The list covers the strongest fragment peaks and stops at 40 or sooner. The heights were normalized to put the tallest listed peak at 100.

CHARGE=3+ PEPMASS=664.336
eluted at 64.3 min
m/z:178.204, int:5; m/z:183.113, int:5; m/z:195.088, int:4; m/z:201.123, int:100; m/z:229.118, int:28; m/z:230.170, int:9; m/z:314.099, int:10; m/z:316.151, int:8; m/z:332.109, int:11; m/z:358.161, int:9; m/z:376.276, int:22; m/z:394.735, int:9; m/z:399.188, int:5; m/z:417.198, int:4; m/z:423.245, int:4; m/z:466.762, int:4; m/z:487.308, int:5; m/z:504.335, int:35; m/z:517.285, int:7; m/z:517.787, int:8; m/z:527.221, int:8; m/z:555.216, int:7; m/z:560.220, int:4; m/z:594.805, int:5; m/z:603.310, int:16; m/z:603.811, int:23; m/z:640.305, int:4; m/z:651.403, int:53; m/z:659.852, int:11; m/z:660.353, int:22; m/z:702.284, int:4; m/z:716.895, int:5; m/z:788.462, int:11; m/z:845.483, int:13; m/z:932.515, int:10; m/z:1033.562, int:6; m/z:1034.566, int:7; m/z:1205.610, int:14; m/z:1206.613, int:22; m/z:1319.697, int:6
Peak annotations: y1 +K[+229.1629] (376.276); y2 +Q (504.335); y3 +F (651.403); y4 +H (788.462); y4(2+) (394.735); y5 +G (845.483); y5(2+) (423.245); y6 +S (932.515); y6(2+) (466.762); y7 +T (1033.562); y7(2+) (517.285); y9 +GD (1205.610); y9(2+) (603.310); y10(2+) +I (659.852); b2 +DL (229.118); b3 +E (358.161); b5 +SD (560.220); y2-NH3 (487.308); a2 (201.123); int. GH (195.088); int. ESD-H2O (314.099); int. SDI (316.151); int. ESD (332.109); cleaved tag (230.170); y7(2+) 13C (517.787); y9(2+) 13C (603.811); y7 13C (1034.566)
Peptide: DLESDIIGDTSGHFQK[+229.1629]
Conf.: 0.99
Mods: a TMT 6/10/11-plex tag on K16 | Formula: C83[13C]4H136N21[15N]O31 | Intensity explained: 81% | Neutral mass: 1989.986 Da

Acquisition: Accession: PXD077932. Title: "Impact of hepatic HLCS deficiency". organism=Mus musculus. Proteins were cut into peptides with trypsin. The fragmentation method was HCD, and the measurements were made on Orbitrap Fusion Lumos.